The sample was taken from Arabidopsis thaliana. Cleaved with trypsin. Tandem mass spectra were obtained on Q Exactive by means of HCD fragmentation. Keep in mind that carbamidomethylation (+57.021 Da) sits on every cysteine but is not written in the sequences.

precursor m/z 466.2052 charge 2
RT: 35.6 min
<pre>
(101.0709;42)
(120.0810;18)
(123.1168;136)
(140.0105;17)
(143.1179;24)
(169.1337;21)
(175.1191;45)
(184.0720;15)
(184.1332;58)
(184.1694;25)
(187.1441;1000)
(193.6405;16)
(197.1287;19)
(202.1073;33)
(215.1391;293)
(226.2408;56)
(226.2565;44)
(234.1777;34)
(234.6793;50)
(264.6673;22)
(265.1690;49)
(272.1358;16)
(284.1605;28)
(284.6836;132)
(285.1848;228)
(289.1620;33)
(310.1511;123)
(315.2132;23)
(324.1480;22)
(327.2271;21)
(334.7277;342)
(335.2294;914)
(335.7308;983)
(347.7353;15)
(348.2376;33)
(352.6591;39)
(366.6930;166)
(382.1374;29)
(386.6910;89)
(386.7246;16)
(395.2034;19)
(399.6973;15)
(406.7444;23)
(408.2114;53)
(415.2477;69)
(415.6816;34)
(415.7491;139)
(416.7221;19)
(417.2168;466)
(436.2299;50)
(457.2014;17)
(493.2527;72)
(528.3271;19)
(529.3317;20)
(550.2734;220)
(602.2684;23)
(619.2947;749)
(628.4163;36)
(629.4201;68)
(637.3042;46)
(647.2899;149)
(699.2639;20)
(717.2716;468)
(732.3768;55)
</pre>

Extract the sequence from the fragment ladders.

The neutral mass is 930.396 Da for the 2+ precursor at m/z 466.2052.

The y ions, taken from the C-terminus, build up from water plus a proton (19.018):
y1 175.1191: +156.1013 = R
y2 289.1620: +114.0429 = N
y3 436.2299: +147.0679 = F
y4 493.2527: +57.0228 = G
y5 550.2734: +57.0207 = G
y6 717.2716: +166.9982 = S(+79.97)
End of the y ladder to MH+: 214.13 = a mass that would fit L/I + T

b ions: N-terminus first, starting mass one proton (1.007):
b2 215.1391: +214.1318 = a mass that would fit L/I + T
b3 382.1374: +166.9983 = S(+79.97)

From these steps alone: [214.1318 Da]S[Phospho]GGFNR.

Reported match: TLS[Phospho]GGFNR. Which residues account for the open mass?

Gap 214.1318 -> TL (214.132)
Calculated mass 930.396 Da; observed 930.396 Da.

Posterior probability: 0.99
Peak assignments: 120.0810 Imm-F, 175.1191 y1, 187.1441 a2, 197.1287 b2-H2O, 215.1391 b2, 272.1358 y2-NH3, 284.1605 b3-H3PO4, 289.1620 y2, 310.1511 y6-H3PO4++, 366.6930 y7-H3PO4++, 382.1374 b3, 415.6816 y7++, 417.2168 precursor-H3PO4++, 436.2299 y3, 457.2014 precursor-H2O++, 493.2527 y4, 550.2734 y5, 619.2947 y6-H3PO4, 699.2639 y6-H2O, 717.2716 y6, 732.3768 y7-H3PO4